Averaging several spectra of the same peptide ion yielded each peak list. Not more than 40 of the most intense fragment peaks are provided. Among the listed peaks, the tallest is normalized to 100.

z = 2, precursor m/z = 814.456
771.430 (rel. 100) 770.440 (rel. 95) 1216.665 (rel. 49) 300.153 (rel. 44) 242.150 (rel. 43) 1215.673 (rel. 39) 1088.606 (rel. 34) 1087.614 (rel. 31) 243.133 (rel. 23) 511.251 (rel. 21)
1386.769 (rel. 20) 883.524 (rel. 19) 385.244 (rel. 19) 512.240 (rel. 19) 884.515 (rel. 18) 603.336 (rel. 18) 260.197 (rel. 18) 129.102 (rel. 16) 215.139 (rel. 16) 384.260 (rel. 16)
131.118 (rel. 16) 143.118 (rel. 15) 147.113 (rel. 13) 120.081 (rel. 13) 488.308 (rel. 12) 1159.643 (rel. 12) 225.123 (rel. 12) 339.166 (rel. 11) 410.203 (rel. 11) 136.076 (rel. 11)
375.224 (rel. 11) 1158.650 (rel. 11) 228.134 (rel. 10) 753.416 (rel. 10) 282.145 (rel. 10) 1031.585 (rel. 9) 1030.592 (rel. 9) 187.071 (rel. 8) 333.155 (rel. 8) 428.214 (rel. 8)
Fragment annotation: 147.113 y1 +K, 260.197 y2 +L, 375.224 y3 +D, 488.308 y4 +L, 603.336 y5 +N(+0.98), 771.430 y7 +PA, 884.515 y8 +I, 1031.585 y9 +F, 1088.606 y10 +G, 1159.643 y11 +A, 1216.665 y12 +G, 1386.769 y14 +GI, 242.150 b2 +IQ, 129.102 y1-H2O, 753.416 y7-H2O, 225.123 b2-NH3, 282.145 b3-NH3, 187.071 internal AN(+0.98), 228.134 internal GIG, 300.153 internal AN(+0.98)L, 333.155 internal GAGF, 512.240 internal PAN(+0.98)LD, 120.081 Imm-F
Ranking: {"IQGIGAGFIPAN(+0.98)LDLK": "confident, 99%"}
Molecular formula: C75H122N18O22 | Monoisotopic mass: 1626.8981 Da | Explained intensity: 58% | Cleavages seen: 12 of 15 | Source protein: Cysteine synthase A (cysK, P0ABK5) | Residues: 227-242 | Organism: Escherichia coli

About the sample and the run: Sample organism: Escherichia coli. Fragmentation mode: HCD.